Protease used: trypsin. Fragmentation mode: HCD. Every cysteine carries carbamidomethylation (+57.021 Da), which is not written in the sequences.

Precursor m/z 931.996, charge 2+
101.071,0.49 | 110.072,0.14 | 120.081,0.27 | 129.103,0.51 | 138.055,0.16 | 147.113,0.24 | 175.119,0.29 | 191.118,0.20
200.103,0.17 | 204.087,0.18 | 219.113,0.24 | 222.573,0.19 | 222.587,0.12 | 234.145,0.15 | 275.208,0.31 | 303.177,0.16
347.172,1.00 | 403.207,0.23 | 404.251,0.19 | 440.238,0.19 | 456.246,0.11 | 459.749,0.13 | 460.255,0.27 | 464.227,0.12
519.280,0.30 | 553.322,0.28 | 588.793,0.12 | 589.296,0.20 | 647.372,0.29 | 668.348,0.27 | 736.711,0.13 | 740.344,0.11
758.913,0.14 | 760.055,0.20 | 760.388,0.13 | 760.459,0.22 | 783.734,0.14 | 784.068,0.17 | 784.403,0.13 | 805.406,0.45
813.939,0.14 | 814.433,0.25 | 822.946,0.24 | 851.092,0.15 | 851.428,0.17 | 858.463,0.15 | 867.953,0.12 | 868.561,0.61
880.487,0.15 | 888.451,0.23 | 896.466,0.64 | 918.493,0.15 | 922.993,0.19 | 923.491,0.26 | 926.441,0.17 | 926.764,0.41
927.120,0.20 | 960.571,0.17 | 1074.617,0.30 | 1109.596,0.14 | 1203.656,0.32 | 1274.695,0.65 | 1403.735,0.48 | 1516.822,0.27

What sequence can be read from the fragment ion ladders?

Precursor m/z 931.996, charge 2+, neutral mass 1861.977 Da.

Start at 19.018 (water plus a proton) and follow the y series from the C-terminus:
y1 147.113: +128.095 = K
y2 275.208: +128.095 = K
y3 404.251: +129.043 = E
y4 519.280: +115.029 = D
y5 647.372: +128.092 = K
y6 760.459: +113.087 = L/I
y8 960.571: +200.112 = possibly L/I + S, or T + V
y9 1074.617: +114.046 = N
y10 1203.656: +129.039 = E
y11 1274.695: +71.039 = A
y12 1403.735: +129.040 = E
y13 1516.822: +113.087 = L/I
Between the last y ion and the whole peptide (MH+): 346.16 = an unassigned stretch

b series, N-terminal end first, starting from the mass of a proton (1.007):
b2 219.113: +218.106 = possibly A + F
b3 347.172: +128.059 = Q
b4 460.255: +113.083 = L/I
b5 589.296: +129.041 = E

These steps get as far as [218.106 Da]QLEAEN[200.112 Da]LKDEKK, leaving the gaps open. Read L as L or I.

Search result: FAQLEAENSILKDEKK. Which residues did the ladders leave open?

218.106: FA, 218.106 by calculation
200.112: SI, 200.116 by calculation
Peptide mass: 1861.979 Da (calculated).

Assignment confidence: 99%
Peak assignments:
- Q immonium, 101.071
- F immonium, 120.081
- y1-18, 129.103
- y1, 147.113
- a2, 191.118
- internal AQ, 200.103
- b2, 219.113
- y2, 275.208
- b3, 347.172
- y3, 404.251
- b4, 460.255
- y4, 519.280
- b5, 589.296
- y5, 647.372
- y13^2, 758.913
- y6, 760.459
- y14-18^2, 813.939
- y14-17^2, 814.433
- y14^2, 822.946
- y15^2, 858.463
- precursor-18^2, 922.993
- precursor-17^2, 923.491
- y8, 960.571
- y9, 1074.617
- y10, 1203.656
- y11, 1274.695
- y12, 1403.735
- y13, 1516.822